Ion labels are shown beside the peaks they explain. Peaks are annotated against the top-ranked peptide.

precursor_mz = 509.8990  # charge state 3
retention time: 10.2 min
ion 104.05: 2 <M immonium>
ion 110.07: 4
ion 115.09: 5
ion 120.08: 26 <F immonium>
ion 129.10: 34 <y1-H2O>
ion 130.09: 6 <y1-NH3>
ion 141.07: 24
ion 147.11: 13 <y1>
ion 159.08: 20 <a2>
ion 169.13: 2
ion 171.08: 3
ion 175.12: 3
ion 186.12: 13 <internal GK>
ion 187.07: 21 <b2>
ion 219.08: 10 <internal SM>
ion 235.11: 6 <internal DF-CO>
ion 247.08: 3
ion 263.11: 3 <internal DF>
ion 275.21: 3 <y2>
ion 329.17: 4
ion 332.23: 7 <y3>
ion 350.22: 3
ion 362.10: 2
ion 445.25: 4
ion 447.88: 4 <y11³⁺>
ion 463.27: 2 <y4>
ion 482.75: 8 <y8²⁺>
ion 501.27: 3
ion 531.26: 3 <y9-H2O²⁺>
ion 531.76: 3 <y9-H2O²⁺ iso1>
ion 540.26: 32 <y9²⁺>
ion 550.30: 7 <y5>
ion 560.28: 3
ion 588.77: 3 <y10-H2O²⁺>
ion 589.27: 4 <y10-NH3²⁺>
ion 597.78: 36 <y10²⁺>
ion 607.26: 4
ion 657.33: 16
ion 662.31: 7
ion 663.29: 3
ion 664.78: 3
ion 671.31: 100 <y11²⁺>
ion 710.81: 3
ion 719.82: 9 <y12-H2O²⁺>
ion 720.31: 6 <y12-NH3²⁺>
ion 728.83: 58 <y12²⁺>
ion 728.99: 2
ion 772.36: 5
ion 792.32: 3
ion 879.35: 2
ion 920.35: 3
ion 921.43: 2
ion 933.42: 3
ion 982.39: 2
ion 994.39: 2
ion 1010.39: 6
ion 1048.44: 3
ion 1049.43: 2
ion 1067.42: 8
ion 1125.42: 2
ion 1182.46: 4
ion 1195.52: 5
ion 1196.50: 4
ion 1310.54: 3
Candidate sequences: {"ADFDDREESMGKK": "99%"}
Modifications: none
Elemental formula: C62H98N18O25S
Theoretical neutral mass: 1526.6671 Da
Error: +5.3 ppm
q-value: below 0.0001
Organism: Methanococcus maripaludis
Probable co-eluting peptide: DMDPDAAQR [z=2] - y1 175.12, b2 247.08, b3 362.10, y4 445.25, y5 560.28, y6 657.33, y7 772.36

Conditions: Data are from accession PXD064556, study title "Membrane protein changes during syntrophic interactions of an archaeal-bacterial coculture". Organisms in this study: Nitratidesulfovibrio vulgaris str. Hildenborough and Methanococcus maripaludis S2. Sample details: material: whole cells; medium: CCMA medium, anaerobic, 37 °C; time: stationary phase. Protease used: trypsin. The peptide ions were fragmented by HCD; the mass spectrometer was Orbitrap Exploris 480.